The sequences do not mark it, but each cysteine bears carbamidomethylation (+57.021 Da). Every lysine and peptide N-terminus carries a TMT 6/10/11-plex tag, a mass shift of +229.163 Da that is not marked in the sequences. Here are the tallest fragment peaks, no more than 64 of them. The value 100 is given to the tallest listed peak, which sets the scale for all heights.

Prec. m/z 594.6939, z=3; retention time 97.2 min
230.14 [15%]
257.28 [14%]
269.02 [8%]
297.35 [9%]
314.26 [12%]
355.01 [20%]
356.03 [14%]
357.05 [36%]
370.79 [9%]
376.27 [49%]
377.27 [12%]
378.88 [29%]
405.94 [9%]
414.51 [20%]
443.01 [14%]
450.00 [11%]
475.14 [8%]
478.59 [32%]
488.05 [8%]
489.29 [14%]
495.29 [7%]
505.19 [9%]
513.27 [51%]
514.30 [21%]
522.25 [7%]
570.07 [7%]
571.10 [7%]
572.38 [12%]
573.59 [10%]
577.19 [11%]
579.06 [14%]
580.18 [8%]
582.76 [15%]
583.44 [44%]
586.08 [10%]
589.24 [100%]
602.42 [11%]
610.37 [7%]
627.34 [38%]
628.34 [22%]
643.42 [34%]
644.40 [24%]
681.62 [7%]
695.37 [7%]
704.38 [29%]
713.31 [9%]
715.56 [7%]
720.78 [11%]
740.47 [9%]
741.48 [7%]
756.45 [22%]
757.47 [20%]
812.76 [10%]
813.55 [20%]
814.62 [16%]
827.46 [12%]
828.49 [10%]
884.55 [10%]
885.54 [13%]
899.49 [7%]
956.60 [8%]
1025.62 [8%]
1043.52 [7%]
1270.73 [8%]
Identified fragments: 257.28: y2++, 314.26: y3++, 370.79: y4++, 376.27: y1, 377.27: y1 M+1, 378.88: b5++, 414.51: y5++, 443.01: b6++, 450.00: y6++, 478.59: b7++, 495.29: y2-H2O, 513.27: y2, 514.30: y2 M+1, 522.25: b8++, 572.38: b3, 610.37: y3-NH3, 627.34: y3, 643.42: b4, 704.38: b11++, 720.78: y11++, 740.47: y4, 756.45: b5, 827.46: y5, 884.55: b6
Interpretation: LTQALQASLNHK [99%]
PTMs: only the fixed ones | Formula: C73[13C]8H138N20[15N]2O22 | Monoisotopic mass: 1781.0565 Da | Mass error: +1.9 ppm | Share of listed intensity explained: 44% | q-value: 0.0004 | Organism: Homo sapiens | Measured neutral mass: 1781.060 Da | Order not shown by the fragments: T2-Q3

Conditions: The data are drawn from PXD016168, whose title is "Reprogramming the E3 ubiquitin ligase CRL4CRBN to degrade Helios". The origin of the sample is Homo sapiens. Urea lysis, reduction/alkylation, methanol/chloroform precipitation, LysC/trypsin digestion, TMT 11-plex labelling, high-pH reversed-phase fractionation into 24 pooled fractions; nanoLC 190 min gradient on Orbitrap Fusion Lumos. Recorded for this sample: run type: fraction series; strain: Jurkat; material: cells; health: T-cell acute lymphoblastic leukemia cell line; time: 4 hours; tmt channels: vehicle (DMSO) x3, ALV1 1 µM, ALV2 1 µM; fraction: 2. Protease for the digest: trypsin. The measurements used Orbitrap Fusion Lumos as the mass spectrometer and CID for fragmentation. Fragment masses are of low resolution, good to about 0.5 m/z.